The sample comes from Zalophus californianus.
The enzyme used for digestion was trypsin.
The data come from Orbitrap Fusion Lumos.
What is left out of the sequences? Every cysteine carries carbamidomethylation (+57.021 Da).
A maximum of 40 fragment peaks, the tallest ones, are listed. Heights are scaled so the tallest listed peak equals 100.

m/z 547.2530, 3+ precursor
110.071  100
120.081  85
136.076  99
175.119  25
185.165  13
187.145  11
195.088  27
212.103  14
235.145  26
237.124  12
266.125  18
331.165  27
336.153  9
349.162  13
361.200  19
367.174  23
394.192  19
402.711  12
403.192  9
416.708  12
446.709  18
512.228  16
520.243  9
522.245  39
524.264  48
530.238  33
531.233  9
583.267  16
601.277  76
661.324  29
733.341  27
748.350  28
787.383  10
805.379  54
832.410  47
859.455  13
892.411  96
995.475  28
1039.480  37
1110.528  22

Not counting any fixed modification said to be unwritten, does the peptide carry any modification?
Modifications to report: none.

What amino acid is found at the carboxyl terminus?
Arginine (R)

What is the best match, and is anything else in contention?
HGATYAFSGSHYWR
Assignment confidence: secure, 99%
Other candidates: nothing close

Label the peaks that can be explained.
{"110.071": "immonium H", "120.081": "immonium F", "136.076": "immonium Y", "175.119": "y1", "195.088": "b2", "266.125": "b3", "331.165": "y4^2", "349.162": "b4-H2O", "361.200": "y2", "367.174": "b4", "394.192": "y6-H2O^2", "403.192": "y6^2", "512.228": "b5-H2O", "520.243": "y8^2", "524.264": "y3", "530.238": "b5", "583.267": "b6-H2O", "601.277": "b6", "661.324": "y4", "748.350": "b7", "805.379": "y6", "1039.480": "y8"}

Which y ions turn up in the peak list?
y1, y2, y3, y4, y6 and y8.

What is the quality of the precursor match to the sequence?
theoretical_mz=547.2515; error=+2.7 ppm.